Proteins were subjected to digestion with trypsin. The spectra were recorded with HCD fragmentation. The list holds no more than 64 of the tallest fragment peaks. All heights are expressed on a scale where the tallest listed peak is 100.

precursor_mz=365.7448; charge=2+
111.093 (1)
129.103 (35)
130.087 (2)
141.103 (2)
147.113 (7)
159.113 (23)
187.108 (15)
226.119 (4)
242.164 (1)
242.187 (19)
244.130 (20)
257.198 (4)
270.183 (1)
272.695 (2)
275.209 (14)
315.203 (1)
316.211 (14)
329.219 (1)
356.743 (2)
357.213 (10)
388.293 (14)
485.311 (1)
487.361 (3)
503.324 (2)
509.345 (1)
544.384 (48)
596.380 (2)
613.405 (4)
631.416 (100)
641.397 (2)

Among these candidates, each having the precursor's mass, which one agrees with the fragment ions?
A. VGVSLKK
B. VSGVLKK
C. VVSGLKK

B fits best. Matching the b and y ions to the spectrum gives 5 for A, 10 for B and 5 for C.

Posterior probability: 99%
Peak assignments: 129.103 is y1-H2O, 130.087 is y1-NH3, 147.113 is y1, 159.113 is a2, 187.108 is b2, 226.119 is b3-H2O, 242.187 is LK internal, 244.130 is b3, 257.198 is y2-H2O, 270.183 is GVL internal, 272.695 is y5^2+, 275.209 is y2, 316.211 is y6^2+, 356.743 is precursor-H2O^2+, 357.213 is SGVL internal, 388.293 is y3, 487.361 is y4, 544.384 is y5, 613.405 is y6-H2O, 631.416 is y6